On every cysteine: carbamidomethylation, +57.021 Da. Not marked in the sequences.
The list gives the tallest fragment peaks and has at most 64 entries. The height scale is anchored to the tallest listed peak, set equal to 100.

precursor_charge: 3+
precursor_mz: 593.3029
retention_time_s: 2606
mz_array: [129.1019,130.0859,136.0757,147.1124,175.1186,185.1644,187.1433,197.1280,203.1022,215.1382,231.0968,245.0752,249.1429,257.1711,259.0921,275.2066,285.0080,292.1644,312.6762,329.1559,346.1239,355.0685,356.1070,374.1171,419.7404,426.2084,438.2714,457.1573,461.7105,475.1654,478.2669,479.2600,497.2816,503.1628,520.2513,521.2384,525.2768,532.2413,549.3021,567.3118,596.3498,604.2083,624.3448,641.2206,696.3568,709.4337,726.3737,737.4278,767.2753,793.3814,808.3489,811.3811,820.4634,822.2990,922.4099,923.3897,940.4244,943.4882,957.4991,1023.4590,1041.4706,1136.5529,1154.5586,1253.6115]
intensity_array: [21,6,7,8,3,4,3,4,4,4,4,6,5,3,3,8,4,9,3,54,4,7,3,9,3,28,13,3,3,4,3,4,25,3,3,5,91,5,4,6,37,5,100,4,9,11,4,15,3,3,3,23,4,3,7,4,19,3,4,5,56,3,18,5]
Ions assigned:
- y1-H2O+, 129.1019
- y1-NH3+, 130.0859
- imm(Y), 136.0757
- y1+, 147.1124
- internal-IT-CO, 187.1433
- internal-PV, 197.1280
- internal-TE-CO, 203.1022
- internal-IT, 215.1382
- internal-TE, 231.0968
- internal-ED, 245.0752
- internal-EE, 259.0921
- y2+, 275.2066
- internal-YK, 292.1644
- b6++, 312.6762
- b3+, 329.1559
- internal-TED, 346.1239
- internal-EDE-H2O, 356.1070
- internal-EDE, 374.1171
- b8++, 419.7404
- b4+, 426.2084
- y3+, 438.2714
- y7-H2O++, 461.7105
- internal-TEDE, 475.1654
- a5+, 497.2816
- internal-EDEE, 503.1628
- y8++, 521.2384
- b5+, 525.2768
- y4-H2O+, 549.3021
- y4+, 567.3118
- a6+, 596.3498
- b6+, 624.3448
- y5+, 696.3568
- a7+, 709.4337
- b7+, 737.4278
- y6+, 811.3811
- b8-H2O+, 820.4634
- y7-H2O+, 922.4099
- y7-NH3+, 923.3897
- y7+, 940.4244
- y8-H2O+, 1023.4590
- y8+, 1041.4706
- y9-H2O+, 1136.5529
- y9+, 1154.5586
- y10+, 1253.6115
Plausible peptides: {"RGDPVVITEDEEYKK": "very high"}
Modified residues: none
Molecular formula: C77H124N20O28
Theoretical neutral mass: 1776.8894 Da
Mass error: -1.4 ppm
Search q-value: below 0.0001
Source protein: acetyl-CoA C-acetyltransferase (MEDL_23607, A0A8S3RLH2)

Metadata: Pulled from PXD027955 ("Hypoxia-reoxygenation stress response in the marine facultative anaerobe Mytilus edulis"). Species sampled: Mytilus edulis. Recorded for this sample: material: digestive gland mitochondria; extract: phosphoprotein enrichment; treatment: hypoxia-reoxygenation (10 min anoxia, 15 min reoxygenation). The protease here was trypsin. The measurements were made on Q Exactive.